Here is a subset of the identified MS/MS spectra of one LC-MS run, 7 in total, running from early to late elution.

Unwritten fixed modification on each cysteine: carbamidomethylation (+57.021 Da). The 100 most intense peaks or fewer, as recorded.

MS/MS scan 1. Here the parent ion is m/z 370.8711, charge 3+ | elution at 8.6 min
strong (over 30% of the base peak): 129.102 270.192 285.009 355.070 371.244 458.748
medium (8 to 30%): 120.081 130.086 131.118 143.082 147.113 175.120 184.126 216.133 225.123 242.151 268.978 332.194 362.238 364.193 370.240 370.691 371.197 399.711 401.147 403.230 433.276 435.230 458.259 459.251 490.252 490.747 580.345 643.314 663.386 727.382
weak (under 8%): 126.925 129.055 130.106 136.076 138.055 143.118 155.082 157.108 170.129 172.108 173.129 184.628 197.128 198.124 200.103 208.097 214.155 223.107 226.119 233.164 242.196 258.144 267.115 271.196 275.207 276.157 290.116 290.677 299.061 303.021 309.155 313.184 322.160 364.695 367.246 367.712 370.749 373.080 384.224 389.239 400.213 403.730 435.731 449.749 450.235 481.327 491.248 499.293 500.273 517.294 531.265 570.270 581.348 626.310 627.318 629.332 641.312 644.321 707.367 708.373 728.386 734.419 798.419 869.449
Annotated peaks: 147.113 = y1, 275.207 = y2, 362.238 = y3, 433.276 = y4, 580.345 = y5, 290.677 = y5²⁺, 727.382 = y6, 364.193 = y6²⁺, 798.419 = y7, 399.711 = y7²⁺, 869.449 = y8, 435.230 = y8²⁺, 242.151 = b2, 313.184 = b3, 384.224 = b4, 531.265 = b5, 129.102 = y1-H2O, 130.086 = y1-NH3, 663.386 = y6-CH4SO, 332.194 = y6-CH4SO²⁺, 734.419 = y7-CH4SO, 367.712 = y7-CH4SO²⁺, 403.230 = y8-CH4SO²⁺, 490.252 = y9-H2O²⁺, 490.747 = y9-NH3²⁺, 225.123 = b2-NH3, 214.155 = a2, 290.116 = int AAM[Oxidation], 120.081 = immonium F, 130.106 = y1-H2O isotope, 364.695 = y6²⁺ isotope, 400.213 = y7²⁺ isotope, 403.730 = y8-CH4SO²⁺ isotope, 435.731 = y8²⁺ isotope, 491.248 = y9-NH3²⁺ isotope, 581.348 = y5 isotope, 728.386 = y6 isotope
Peptide call: LQAAM[Oxidation]FASKK
Confidence in the match: 0.99
Could also be: none found
Formula: C49H83N13O14S
Backbone bonds with an ion: 8 of 9
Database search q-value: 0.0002
Precursor neutral mass: 1109.591 Da

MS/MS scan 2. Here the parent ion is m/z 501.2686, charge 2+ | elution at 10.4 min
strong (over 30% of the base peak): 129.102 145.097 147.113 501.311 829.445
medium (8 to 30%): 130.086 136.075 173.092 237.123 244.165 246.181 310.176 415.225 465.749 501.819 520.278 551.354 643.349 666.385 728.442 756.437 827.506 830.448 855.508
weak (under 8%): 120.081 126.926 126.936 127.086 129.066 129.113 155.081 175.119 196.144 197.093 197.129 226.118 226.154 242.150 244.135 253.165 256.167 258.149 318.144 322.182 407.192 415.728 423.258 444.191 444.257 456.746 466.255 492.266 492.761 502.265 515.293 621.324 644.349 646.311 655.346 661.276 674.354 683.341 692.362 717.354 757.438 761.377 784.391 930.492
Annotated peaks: 147.113 = y1, 310.176 = y2, 423.258 = y3, 551.354 = y4, 666.385 = y5, 829.445 = y6, 415.225 = y6²⁺, 930.492 = y7, 465.749 = y7²⁺, 173.092 = b2, 692.362 = b6, 129.102 = y1-H2O, 130.086 = y1-NH3, 456.746 = y7-H2O²⁺, 155.081 = b2-H2O, 318.144 = b3-H2O, 674.354 = b6-H2O, 145.097 = a2, 492.266 = precursor-H2O²⁺, 492.761 = precursor-NH3²⁺, 407.192 = int YDK, 520.278 = int YDKL, 136.075 = immonium Y, 415.728 = y6²⁺ isotope, 466.255 = y7²⁺ isotope, 830.448 = y6 isotope
Peptide call: ATYDKLYK
Confidence in the match: 0.99
Could also be: none found
Formula: C47H72N10O14
Backbone bonds with an ion: 7 of 7
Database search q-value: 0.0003
Precursor neutral mass: 1000.523 Da

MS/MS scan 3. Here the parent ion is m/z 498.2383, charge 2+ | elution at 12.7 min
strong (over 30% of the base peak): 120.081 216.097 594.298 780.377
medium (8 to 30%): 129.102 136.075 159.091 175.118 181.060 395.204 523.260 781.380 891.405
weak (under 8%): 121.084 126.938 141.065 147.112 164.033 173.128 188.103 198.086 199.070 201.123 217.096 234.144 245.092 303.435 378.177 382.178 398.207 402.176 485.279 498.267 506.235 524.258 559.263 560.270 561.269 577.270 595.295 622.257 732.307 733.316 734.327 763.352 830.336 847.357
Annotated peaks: 175.118 = y1, 395.204 = y3, 523.260 = y4, 594.298 = y5, 780.377 = y6, 216.097 = b2, 402.176 = b3, 378.177 = y3-NH3, 506.235 = y4-NH3, 577.270 = y5-NH3, 763.352 = y6-NH3, 382.178 = y6-NH3²⁺, 891.405 = y7-NH3, 198.086 = b2-H2O, 199.070 = b2-NH3, 188.103 = a2, 136.075 = immonium Y, 159.091 = immonium W, 524.258 = y4 isotope, 595.295 = y5 isotope, 781.380 = y6 isotope
Peptide call: SQWAQGYR
Confidence in the match: 0.98
Could also be: none found
Formula: C44H62N14O13
Backbone bonds with an ion: 5 of 7
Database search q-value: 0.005
Precursor neutral mass: 994.462 Da

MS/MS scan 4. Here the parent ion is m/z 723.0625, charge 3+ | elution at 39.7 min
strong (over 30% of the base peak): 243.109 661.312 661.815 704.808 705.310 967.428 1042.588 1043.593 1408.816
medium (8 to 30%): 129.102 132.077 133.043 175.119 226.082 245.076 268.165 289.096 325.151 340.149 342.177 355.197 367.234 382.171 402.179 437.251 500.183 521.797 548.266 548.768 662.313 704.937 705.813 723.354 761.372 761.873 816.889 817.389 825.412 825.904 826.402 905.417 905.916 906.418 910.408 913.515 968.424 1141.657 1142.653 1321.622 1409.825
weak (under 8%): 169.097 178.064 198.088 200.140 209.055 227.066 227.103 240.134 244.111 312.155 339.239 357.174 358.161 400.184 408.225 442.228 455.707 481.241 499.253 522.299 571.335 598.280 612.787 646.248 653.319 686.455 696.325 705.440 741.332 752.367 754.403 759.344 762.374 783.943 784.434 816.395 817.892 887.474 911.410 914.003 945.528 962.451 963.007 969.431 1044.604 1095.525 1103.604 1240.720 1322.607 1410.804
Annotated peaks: 686.455 = y7, 945.528 = y10, 1042.588 = y11, 521.797 = y11²⁺, 1141.657 = y12, 571.335 = y12²⁺, 1240.720 = y13, 1408.816 = y15, 783.943 = y17²⁺, 243.109 = b2, 342.177 = b3, 129.102 = y1-H2O, 200.140 = y2-H2O, 226.082 = b2-NH3, 325.151 = b3-NH3, 240.134 = int APA, 268.165 = int PAV, 367.234 = int PAVV, 244.111 = b2 isotope, 522.299 = y11²⁺ isotope, 1043.593 = y11 isotope, 1044.604 = y11 2nd isotope, 1142.653 = y12 isotope, 1409.825 = y15 isotope
Peptide call: NQVSTASAPAVVPSGDKIGVAAK
Confidence in the match: 0.99
Could also be: none found
Formula: C93H159N27O32
Backbone bonds with an ion: 9 of 22
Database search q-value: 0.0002
Precursor neutral mass: 2166.166 Da

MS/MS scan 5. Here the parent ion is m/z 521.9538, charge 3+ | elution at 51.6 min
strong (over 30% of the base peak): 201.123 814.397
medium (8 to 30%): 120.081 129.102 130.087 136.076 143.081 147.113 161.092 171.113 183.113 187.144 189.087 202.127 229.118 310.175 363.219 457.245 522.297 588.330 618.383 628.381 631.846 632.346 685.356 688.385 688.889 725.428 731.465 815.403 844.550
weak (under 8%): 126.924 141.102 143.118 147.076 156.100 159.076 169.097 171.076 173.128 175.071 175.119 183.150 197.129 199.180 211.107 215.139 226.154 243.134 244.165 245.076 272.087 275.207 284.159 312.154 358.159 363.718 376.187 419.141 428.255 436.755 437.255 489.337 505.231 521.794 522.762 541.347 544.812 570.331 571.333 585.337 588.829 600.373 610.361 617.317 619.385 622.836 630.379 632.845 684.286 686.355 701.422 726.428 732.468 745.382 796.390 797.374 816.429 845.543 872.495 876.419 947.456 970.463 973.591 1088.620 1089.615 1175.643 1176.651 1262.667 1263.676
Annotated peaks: 147.113 = y1, 275.207 = y2, 489.337 = y4, 618.383 = y5, 731.465 = y6, 844.550 = y7, 973.591 = y8, 1088.620 = y9, 544.812 = y9²⁺, 1175.643 = y10, 588.330 = y10²⁺, 631.846 = y11²⁺, 688.385 = y12²⁺, 189.087 = b2, 129.102 = y1-H2O, 130.087 = y1-NH3, 600.373 = y5-H2O, 622.836 = y11-H2O²⁺, 171.076 = b2-H2O, 284.159 = b3-H2O, 161.092 = a2, 358.159 = int DEL, 419.141 = int SSDE, 588.829 = y10²⁺ isotope, 619.385 = y5 isotope, 632.346 = y11²⁺ isotope, 632.845 = y11²⁺ 2nd isotope, 688.889 = y12²⁺ isotope, 732.468 = y6 isotope, 1089.615 = y9 isotope, 1176.651 = y10 isotope
Peptide call: STLSSDELLETIKK
Confidence in the match: 0.99
Could also be: none found
Formula: C67H118N16O26
Backbone bonds with an ion: 11 of 13
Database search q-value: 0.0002
Precursor neutral mass: 1562.840 Da

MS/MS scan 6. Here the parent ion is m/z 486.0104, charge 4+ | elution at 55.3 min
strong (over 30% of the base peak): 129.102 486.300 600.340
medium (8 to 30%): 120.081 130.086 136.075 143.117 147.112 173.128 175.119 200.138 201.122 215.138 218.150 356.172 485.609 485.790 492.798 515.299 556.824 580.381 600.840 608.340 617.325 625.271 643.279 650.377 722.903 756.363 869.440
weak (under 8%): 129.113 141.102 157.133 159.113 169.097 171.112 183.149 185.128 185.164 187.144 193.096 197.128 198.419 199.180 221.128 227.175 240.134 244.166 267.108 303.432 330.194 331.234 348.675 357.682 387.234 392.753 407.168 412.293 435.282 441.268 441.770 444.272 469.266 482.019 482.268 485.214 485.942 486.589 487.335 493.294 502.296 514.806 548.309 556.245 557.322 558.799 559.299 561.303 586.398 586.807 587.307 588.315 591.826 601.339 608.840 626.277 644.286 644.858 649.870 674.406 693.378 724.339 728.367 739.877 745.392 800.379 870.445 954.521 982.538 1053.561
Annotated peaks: 147.112 = y1, 218.150 = y2, 331.234 = y3, 435.282 = y8²⁺, 492.798 = y9²⁺, 556.824 = y10²⁺, 600.340 = y11²⁺, 649.870 = y12²⁺, 356.172 = b3, 556.245 = b5, 643.279 = b6, 129.102 = y1-H2O, 130.086 = y1-NH3, 200.138 = y2-H2O, 201.122 = y2-NH3, 548.309 = y10-NH3²⁺, 591.826 = y11-NH3²⁺, 625.271 = b6-H2O, 724.339 = b7-H2O, 485.214 = int FHEA, 120.081 = immonium F, 129.113 = immonium R, 557.322 = y10²⁺ isotope, 600.840 = y11²⁺ isotope, 601.339 = y11²⁺ 2nd isotope, 626.277 = b6-H2O isotope, 644.286 = b6 isotope
Peptide call: AFHEASVSQDRPTAILAK
Confidence in the match: 0.99
Could also be: none found
Formula: C85H137N25O27
Backbone bonds with an ion: 10 of 17
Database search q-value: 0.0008
Precursor neutral mass: 1940.012 Da

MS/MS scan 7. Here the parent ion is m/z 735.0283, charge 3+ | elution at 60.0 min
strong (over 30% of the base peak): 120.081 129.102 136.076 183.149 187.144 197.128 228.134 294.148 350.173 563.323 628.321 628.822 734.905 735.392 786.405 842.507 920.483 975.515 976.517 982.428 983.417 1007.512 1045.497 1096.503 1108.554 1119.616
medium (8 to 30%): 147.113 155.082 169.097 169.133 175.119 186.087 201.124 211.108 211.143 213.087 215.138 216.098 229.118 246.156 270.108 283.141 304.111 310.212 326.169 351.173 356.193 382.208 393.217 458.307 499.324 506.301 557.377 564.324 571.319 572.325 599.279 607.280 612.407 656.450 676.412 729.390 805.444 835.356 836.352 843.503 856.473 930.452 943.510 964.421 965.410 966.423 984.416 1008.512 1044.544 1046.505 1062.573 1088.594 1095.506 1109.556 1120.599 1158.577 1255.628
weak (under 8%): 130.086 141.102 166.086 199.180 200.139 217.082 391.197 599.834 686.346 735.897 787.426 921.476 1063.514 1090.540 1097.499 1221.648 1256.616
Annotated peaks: 147.113 = y1, 294.148 = y2, 393.217 = y3, 506.301 = y4, 563.323 = y5, 676.412 = y6, 805.444 = y7, 920.483 = y8, 1007.512 = y9, 1108.554 = y10, 1221.648 = y11, 391.197 = b3, 835.356 = b8, 982.428 = b9, 1095.506 = b10, 129.102 = y1-H2O, 130.086 = y1-NH3, 499.324 = y5-CH4SO, 612.407 = y6-CH4SO, 787.426 = y7-H2O, 856.473 = y8-CH4SO, 943.510 = y9-CH4SO, 1090.540 = y10-H2O, 964.421 = b9-H2O, 965.410 = b9-NH3, 120.081 = immonium F, 564.324 = y5 isotope, 836.352 = b8 isotope, 1008.512 = y9 isotope, 1096.503 = b10 isotope, 1097.499 = b10 2nd isotope, 1109.556 = y10 isotope
Peptide call: KFDTNGDGFITSDELGLVM[Oxidation]K
Confidence in the match: 0.99
Could also be: none found
Formula: C96H151N23O34S
Backbone bonds with an ion: 13 of 19
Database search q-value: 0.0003
Precursor neutral mass: 2202.063 Da

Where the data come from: Digestion protease: trypsin. Method used for fragmentation: HCD.